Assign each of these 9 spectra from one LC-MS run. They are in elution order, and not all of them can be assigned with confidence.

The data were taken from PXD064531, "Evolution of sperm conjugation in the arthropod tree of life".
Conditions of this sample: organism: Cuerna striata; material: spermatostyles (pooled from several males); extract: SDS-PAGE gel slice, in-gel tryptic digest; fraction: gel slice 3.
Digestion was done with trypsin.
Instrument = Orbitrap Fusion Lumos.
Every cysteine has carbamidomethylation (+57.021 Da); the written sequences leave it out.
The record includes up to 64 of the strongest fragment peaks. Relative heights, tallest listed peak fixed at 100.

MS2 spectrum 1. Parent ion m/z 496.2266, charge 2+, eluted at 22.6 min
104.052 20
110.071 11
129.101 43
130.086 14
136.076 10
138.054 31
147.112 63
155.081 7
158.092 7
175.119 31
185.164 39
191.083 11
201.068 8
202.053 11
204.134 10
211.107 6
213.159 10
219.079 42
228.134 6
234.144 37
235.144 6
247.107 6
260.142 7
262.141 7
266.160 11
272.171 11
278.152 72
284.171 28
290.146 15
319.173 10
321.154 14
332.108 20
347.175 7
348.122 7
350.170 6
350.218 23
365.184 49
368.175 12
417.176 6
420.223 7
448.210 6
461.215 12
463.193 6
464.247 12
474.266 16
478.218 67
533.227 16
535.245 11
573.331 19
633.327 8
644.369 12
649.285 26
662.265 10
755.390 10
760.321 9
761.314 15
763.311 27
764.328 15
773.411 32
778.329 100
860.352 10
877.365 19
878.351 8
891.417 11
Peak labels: y1 (175.12), y2 (290.15), y4 (533.23), y5 (662.27), y6 (763.31), y7 (877.37), b2 (228.13), y1-17 (158.09), y7-17 (860.35), b2-17 (211.11)
Leading candidate: LNTEQDDR isolated at M+1
ID confidence: probable
Alternatives: none
Measured neutral mass: 990.439 Da (M+1 peak)

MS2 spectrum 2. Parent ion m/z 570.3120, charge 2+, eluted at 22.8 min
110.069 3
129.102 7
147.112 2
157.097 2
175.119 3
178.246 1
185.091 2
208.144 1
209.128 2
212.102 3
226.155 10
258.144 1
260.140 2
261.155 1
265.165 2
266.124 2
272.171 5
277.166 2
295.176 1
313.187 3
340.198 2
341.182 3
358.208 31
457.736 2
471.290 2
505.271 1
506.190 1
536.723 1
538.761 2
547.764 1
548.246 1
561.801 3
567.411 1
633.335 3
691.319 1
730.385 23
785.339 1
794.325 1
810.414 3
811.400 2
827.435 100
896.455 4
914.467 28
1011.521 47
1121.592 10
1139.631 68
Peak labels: y1 (175.12), y4 (505.27), y5 (633.34), y6 (730.39), y7 (827.44), y8 (914.47), y8(2+) (457.74), y9 (1011.52), b2 (226.16), b3 (313.19), y7-17 (810.41), y8-18 (896.46), b2-18 (208.14), b2-17 (209.13), b3-18 (295.18), precursor-17(2+) (561.80), internal-PS-28 (157.10), internal-PS (185.09)
Leading candidate: KPSPPQTTQR
ID confidence: likely
Alternatives: none
Measured neutral mass: 1138.609 Da

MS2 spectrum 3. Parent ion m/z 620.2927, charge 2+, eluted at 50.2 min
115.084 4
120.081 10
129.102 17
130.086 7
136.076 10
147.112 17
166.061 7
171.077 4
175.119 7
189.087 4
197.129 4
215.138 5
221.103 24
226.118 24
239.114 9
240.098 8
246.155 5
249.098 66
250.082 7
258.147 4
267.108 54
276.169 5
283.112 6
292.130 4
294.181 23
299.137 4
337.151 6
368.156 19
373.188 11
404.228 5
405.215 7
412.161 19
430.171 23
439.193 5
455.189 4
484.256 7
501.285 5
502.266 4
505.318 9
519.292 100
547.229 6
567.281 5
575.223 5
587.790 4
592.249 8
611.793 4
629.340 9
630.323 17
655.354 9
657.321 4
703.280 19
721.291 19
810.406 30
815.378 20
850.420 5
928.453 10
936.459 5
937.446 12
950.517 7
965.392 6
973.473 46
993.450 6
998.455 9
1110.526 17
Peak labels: y1 (175.12), y2 (276.17), y5 (655.35), y6 (815.38), y7 (928.45), b5 (721.29), b5-18 (703.28), a2 (283.11), precursor-64(2+) (587.79), imm Y (136.08)
Leading candidate: M(ox)YLCHELTR isolated at M+1
ID confidence: possible
Alternatives: none
Measured neutral mass: 1238.571 Da (M+1 peak)

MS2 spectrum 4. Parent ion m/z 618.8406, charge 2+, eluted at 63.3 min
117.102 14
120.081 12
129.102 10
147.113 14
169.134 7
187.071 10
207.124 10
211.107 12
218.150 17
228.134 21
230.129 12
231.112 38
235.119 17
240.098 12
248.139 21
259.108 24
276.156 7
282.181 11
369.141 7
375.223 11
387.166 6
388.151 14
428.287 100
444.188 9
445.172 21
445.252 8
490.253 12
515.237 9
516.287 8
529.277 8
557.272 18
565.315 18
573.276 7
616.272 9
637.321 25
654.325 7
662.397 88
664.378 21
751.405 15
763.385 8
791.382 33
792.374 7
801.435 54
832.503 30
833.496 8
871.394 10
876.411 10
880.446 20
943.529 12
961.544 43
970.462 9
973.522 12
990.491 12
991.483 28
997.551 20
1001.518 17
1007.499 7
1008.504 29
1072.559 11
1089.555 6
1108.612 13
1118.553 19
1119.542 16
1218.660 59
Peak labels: y1 (147.11), y2 (218.15), y4 (428.29), y6 (662.40), y8 (832.50), y9 (961.54), y10 (1108.61), y1-18 (129.10), y9-18 (943.53), b2-17 (259.11), b3-18 (387.17), b3-17 (388.15), b4-18 (444.19), b4-17 (445.17), b5-18 (557.27), b6-18 (654.33), b7-18 (791.38), b7-17 (792.37), b9-18 (1001.52), b10-18 (1072.56), a2 (248.14), internal-EG (187.07), internal-PH-28 (207.12), internal-PH (235.12), internal-PLA (282.18), internal-LPHP (445.25), imm F (120.08)
Leading candidate: QFEGLPHPLAK
ID confidence: confident
Alternatives: none
Measured neutral mass: 1235.667 Da

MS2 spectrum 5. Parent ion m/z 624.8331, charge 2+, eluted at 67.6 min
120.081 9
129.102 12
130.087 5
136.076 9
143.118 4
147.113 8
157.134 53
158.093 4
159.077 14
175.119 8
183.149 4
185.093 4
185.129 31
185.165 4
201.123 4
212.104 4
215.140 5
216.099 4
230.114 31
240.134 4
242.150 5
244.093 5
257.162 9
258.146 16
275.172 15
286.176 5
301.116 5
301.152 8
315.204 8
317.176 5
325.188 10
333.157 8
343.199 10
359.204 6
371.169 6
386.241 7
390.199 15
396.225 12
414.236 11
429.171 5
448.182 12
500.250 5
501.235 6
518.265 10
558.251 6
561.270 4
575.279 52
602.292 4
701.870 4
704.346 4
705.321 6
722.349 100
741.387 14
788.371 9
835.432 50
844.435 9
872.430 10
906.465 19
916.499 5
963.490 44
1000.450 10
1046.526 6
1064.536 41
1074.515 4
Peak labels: y1 (147.11), y2 (275.17), y3 (390.20), y5 (575.28), y6 (722.35), y7 (835.43), y8 (906.47), y9 (963.49), y10 (1064.54), b2 (185.13), b3 (286.18), b4 (343.20), b5 (414.24), y1-18 (129.10), y1-17 (130.09), y2-18 (257.16), y2-17 (258.15), y4-18 (500.25), y4-17 (501.24), y5-17 (558.25), y6-17 (705.32), y10-18 (1046.53), b4-18 (325.19), b5-18 (396.23), a2 (157.13), a4 (315.20), a5 (386.24), internal-TG (159.08), internal-TGA-18 (212.10), internal-LT (215.14), internal-QD-28 (216.10), internal-TGA (230.11), internal-GAI (242.15), internal-QD (244.09), internal-GQD (301.12), internal-FGQ (333.16), internal-GQDQ (429.17), internal-FGQD (448.18), imm F (120.08)
Leading candidate: ALTGAIFGQDQK
ID confidence: confident
Alternatives: none
Measured neutral mass: 1247.652 Da

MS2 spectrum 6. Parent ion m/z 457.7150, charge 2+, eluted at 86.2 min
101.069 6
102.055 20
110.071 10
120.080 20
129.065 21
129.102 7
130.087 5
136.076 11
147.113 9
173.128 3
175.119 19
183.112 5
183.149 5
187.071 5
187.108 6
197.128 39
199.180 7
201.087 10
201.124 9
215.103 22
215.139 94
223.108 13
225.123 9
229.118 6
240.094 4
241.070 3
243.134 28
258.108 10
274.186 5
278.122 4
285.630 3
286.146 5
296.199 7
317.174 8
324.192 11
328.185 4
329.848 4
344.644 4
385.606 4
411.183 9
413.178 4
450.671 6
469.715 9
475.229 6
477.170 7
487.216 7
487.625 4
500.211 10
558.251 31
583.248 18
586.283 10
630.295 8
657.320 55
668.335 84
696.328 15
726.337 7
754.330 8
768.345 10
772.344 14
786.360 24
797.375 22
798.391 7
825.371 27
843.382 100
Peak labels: none
Leading candidate: unidentified
Measured neutral mass: 913.415 Da

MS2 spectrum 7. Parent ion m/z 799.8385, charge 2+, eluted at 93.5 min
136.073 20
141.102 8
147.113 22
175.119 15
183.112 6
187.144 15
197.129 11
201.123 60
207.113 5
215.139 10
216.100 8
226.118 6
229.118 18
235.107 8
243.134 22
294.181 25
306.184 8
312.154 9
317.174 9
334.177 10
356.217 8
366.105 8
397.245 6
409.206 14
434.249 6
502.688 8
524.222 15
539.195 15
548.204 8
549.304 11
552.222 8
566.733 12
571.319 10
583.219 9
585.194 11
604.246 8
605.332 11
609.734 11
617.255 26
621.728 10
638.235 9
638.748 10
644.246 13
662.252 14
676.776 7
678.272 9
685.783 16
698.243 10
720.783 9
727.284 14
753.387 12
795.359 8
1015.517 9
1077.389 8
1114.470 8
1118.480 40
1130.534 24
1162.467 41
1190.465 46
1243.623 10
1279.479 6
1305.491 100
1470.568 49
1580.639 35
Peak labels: none
Leading candidate: none found
Measured neutral mass: 1597.662 Da

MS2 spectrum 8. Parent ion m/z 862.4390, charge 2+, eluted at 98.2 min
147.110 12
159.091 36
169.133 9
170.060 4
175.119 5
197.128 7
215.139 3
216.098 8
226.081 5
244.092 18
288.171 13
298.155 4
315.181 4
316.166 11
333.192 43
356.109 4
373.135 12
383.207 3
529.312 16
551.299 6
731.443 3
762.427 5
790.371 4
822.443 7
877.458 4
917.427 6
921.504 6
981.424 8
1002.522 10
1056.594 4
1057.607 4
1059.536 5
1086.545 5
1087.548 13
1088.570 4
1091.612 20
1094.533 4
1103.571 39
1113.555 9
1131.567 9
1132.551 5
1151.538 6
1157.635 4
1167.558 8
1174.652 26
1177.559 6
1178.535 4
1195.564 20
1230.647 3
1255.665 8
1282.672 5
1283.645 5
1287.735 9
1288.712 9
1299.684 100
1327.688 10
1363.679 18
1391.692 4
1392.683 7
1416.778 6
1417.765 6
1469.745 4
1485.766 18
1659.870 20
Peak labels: none
Leading candidate: not identified
Measured neutral mass: 1722.863 Da

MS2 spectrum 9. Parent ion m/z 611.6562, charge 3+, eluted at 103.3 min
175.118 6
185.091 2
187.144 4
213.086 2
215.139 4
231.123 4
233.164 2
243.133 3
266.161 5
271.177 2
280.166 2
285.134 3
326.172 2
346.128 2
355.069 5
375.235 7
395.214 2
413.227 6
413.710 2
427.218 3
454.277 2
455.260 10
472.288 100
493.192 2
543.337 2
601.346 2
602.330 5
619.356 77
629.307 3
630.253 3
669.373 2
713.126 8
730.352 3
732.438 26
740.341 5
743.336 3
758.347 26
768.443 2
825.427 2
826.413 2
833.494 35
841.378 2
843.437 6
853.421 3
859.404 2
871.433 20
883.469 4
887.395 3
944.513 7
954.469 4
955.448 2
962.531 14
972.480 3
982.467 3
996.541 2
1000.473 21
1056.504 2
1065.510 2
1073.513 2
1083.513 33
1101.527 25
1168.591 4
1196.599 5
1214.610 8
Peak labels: y1 (175.12), y3 (375.24), y4 (472.29), y5 (619.36), y6 (732.44), y7 (833.49), y8 (962.53), b2 (266.16), b3 (413.23), b5 (629.31), b6 (758.35), b7 (871.43), b8 (1000.47), b9 (1101.53), b10 (1214.61), y2-17 (271.18), y4-18 (454.28), y4-17 (455.26), y5-18 (601.35), y5-17 (602.33), y8-18 (944.51), b3-18 (395.21), b6-18 (740.34), b7-18 (853.42), b7-18(2+) (427.22), b8-18 (982.47), b9-18 (1083.51), b10-18 (1196.60), a6 (730.35), a7 (843.44), a8 (972.48), internal-PS (185.09), internal-TL-28 (187.14), internal-TL (215.14), internal-EL (243.13), internal-HF (285.13), internal-FSEE (493.19)
Leading candidate: KHFSEELETLFPSIR
ID confidence: likely
Alternatives: none
Measured neutral mass: 1831.947 Da